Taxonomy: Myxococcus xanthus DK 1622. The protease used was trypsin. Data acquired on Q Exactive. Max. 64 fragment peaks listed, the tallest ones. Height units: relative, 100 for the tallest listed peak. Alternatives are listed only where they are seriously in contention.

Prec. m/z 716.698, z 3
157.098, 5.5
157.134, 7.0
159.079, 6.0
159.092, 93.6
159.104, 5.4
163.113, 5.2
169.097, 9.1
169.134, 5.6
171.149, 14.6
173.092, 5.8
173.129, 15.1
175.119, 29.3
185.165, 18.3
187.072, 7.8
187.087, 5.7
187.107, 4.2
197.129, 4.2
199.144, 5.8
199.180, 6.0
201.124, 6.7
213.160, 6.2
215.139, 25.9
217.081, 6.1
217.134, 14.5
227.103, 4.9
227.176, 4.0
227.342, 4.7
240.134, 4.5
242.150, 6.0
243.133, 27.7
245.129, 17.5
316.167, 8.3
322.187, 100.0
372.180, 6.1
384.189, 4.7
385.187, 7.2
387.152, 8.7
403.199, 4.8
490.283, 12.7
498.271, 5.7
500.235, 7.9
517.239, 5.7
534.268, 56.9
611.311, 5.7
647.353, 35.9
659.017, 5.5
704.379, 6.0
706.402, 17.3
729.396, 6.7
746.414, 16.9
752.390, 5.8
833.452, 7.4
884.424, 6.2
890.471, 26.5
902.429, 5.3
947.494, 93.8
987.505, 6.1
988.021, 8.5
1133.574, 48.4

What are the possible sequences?
IEEGAPFASLWGGSVLPDFR, almost certain, 99%

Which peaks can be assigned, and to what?
159.092 = imm. W; 169.097 = internal AP; 173.129 = internal SL-CO; 175.119 = y1; 185.165 = internal VL-CO; 187.072 = internal EG; 187.107 = internal SV; 201.124 = internal SL; 213.160 = internal VL; 215.139 = a2; 217.134 = internal PF-CO; 243.133 = b2; 245.129 = internal PF; 316.167 = internal APF; 322.187 = y2; 372.180 = b3; 387.152 = internal EEGA; 403.199 = internal PFAS; 500.235 = b5; 517.239 = y4-NH3; 534.268 = y4; 647.353 = y5; 729.396 = y6-NH3; 746.414 = y6; 833.452 = y7; 884.424 = b9-H2O; 890.471 = y8; 902.429 = b9; 947.494 = y9; 1133.574 = y10

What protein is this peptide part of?
Acetyltransferase, GNAT family (MXAN_4417, Q1D435), residues 190 to 209.